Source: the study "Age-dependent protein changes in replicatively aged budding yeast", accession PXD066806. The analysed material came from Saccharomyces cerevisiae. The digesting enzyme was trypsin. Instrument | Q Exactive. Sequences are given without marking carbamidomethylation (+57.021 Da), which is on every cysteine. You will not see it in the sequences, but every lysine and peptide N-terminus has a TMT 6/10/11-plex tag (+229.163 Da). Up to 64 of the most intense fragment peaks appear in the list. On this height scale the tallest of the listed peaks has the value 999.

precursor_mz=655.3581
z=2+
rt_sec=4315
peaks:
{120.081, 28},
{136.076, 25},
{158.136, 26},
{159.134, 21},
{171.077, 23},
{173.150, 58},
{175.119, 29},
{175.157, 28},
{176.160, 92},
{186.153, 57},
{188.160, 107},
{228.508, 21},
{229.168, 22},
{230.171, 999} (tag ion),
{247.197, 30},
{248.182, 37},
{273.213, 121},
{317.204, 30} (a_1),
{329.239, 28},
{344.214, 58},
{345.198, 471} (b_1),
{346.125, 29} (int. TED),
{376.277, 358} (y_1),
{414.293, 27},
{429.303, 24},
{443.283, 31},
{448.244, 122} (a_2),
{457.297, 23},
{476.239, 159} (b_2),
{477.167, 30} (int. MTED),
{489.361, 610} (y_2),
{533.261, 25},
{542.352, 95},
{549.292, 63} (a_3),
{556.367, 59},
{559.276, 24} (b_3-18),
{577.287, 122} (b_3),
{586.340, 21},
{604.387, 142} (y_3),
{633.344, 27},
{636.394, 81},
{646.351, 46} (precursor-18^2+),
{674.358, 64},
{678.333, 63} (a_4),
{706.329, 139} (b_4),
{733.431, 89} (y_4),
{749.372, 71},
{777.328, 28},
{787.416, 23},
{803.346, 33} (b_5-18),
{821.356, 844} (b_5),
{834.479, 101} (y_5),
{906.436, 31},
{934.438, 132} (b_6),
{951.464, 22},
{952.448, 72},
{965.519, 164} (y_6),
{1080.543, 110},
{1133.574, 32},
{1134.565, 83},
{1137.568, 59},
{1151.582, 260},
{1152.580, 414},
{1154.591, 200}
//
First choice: DMTEDLK
Posterior probability: 99%
Lower-ranked matches: none
Modified residues: only the fixed ones; Elemental formula: C50[13C]8H98N10[15N]2O19S; Precursor mass error: +1.2 ppm; Explained intensity: 64%; Backbone bonds with an ion: 6 of 6; Organism: Saccharomyces cerevisiae; Peptide ends: one end was not made by the enzyme